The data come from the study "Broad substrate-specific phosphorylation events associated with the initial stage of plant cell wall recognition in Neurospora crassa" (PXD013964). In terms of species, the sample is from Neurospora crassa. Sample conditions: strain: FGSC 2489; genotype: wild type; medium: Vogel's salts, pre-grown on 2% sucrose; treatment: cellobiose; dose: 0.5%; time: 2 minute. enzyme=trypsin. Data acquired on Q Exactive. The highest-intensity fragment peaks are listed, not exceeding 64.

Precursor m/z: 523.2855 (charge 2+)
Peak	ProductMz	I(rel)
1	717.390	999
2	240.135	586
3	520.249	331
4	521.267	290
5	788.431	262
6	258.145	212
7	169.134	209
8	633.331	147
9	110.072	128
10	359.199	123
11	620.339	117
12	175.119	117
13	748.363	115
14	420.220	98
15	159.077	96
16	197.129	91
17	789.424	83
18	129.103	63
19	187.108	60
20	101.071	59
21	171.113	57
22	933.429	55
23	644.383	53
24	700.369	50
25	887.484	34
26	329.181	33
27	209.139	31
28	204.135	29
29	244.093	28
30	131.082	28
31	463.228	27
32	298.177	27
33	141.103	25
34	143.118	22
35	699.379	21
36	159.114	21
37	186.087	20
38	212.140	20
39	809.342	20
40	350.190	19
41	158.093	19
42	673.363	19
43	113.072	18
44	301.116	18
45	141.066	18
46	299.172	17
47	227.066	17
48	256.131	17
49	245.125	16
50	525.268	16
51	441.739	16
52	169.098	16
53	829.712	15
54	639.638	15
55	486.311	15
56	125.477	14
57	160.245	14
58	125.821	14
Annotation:
| m/z | ion |
|---|---|
| 131.082 | a2 |
| 141.066 | b2-H2O |
| 141.103 | internal AP-CO |
| 143.118 | internal VA-CO |
| 158.093 | y1-NH3 |
| 159.077 | b2 |
| 159.114 | internal SV-CO |
| 169.098 | internal AP |
| 169.134 | internal PV-CO |
| 171.113 | internal VA |
| 175.119 | y1 |
| 187.108 | internal SV |
| 197.129 | internal PV |
| 240.135 | b3-H2O |
| 245.125 | y2-NH3 |
| 258.145 | b3 |
| 298.177 | internal PVT |
| 329.181 | b4 |
| 350.190 | y7-H2O++ |
| 359.199 | y7++ |
| 420.220 | y4 |
| 521.267 | y5 |
| 620.339 | y6 |
| 699.379 | y7-H2O |
| 700.369 | y7-NH3 |
| 717.390 | y7 |
| 788.431 | y8 |
| 887.484 | y9 |
Call: ASVAPVTGTSR
Match probability: 99%
Modifications: none
Chemical formula: C43H76N14O16
Calculated monoisotopic mass: 1044.5564 Da
Mass error: +0.1 ppm
Explained intensity: 72%
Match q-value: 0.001